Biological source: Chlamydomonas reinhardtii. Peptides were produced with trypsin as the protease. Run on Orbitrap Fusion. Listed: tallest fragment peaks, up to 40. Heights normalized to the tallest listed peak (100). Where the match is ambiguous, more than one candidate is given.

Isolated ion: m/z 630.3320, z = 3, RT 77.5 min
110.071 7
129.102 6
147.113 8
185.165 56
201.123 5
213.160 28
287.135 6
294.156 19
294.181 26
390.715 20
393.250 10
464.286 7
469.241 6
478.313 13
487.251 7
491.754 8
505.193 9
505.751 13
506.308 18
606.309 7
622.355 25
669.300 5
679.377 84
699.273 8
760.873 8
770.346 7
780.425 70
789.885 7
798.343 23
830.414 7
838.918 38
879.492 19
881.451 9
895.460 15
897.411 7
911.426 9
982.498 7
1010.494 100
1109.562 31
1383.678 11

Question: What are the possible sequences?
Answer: VLVGHPDYEVTGGTAVFK
ID confidence: 0.99
Not ruled out: none in contention

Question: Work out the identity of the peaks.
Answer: 110.071 imm H, 129.102 y1-H2O, 147.113 y1, 185.165 a2, 201.123 internal-VT, 213.160 b2, 287.135 internal-GGTA, 294.156 internal-VGH, 294.181 y2, 390.715 y8^2, 393.250 y3, 464.286 y4, 478.313 a5, 505.193 internal-PDYE, 505.751 b9^2, 506.308 b5, 622.355 y6, 679.377 y7, 760.873 y14^2, 780.425 y8, 838.918 y16^2, 879.492 y9, 881.451 b8, 895.460 y17^2, 982.498 a9, 1010.494 b9, 1109.562 b10, 1383.678 y13

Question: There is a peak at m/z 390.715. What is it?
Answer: At m/z 390.715 the ion is y8^2, which denotes the last 8 residues (TGGTAVFK), charge 2+.

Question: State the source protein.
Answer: Uncharacterized protein (CHLRE_07g339700v5, A8ITJ3), residues 86 to 103.

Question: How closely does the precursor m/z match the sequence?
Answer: A theoretical m/z of 630.3316 puts the error at +0.6 ppm.